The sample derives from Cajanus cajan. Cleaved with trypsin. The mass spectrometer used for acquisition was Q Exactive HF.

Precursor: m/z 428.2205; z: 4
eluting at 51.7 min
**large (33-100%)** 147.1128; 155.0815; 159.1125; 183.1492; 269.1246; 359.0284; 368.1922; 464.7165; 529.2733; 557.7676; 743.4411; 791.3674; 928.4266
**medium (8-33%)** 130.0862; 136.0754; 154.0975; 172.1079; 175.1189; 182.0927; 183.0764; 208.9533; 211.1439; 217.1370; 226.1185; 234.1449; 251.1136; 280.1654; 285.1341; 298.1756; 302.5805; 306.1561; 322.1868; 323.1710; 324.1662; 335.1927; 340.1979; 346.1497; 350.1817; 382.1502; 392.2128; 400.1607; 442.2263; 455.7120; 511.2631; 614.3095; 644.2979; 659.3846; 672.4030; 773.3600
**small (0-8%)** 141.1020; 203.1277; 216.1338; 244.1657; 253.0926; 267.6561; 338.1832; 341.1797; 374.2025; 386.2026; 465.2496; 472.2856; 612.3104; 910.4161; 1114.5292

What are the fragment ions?
147.1128 [y1 +K], 234.1449 [y2 +S], 335.1927 [y3 +T], 392.2128 [y4 +G], 529.2733 [y5 +H], 644.2979 [y6 +D], 791.3674 [y7 +F], 928.4266 [y8 +H], 464.7165 [y8²⁺], 1114.5292 [y10 +SV], 557.7676 [y10²⁺], 614.3095 [y11²⁺ +I], 442.2263 [y12³⁺ +P], 386.2026 [b4], 130.0862 [y1-NH3], 216.1338 [y2-H2O], 374.2025 [y4-H2O], 511.2631 [y5-H2O], 773.3600 [y7-H2O], 910.4161 [y8-H2O], 455.7120 [y8-H2O²⁺], 182.0927 [b2-H2O], 183.0764 [b2-NH3], 269.1246 [b3-H2O], 368.1922 [b4-H2O], 465.2496 [b5-H2O], 172.1079 [a2], 183.1492 [PI-CO internal], 211.1439 [PI internal], 253.0926 [DH internal], 280.1654 [PIS-H2O internal], 285.1341 [HF internal], 298.1756 [PIS internal], 306.1561 [SVH-H2O internal], 324.1662 [SVH internal], 400.1607 [HFD internal]

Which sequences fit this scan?
- QASVPISVHFDHGTSK	99%

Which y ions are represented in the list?
y1, y2, y3, y4, y5, y6, y7, y8, y10, y11 and y12.

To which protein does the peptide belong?
D-tagatose-1,6-bisphosphate aldolase subunit gatY (KK1_011726, A0A151TEK4), residues 1100 to 1115.

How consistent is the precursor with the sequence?
From the calculated m/z, 428.2206, an error of -0.2 ppm follows.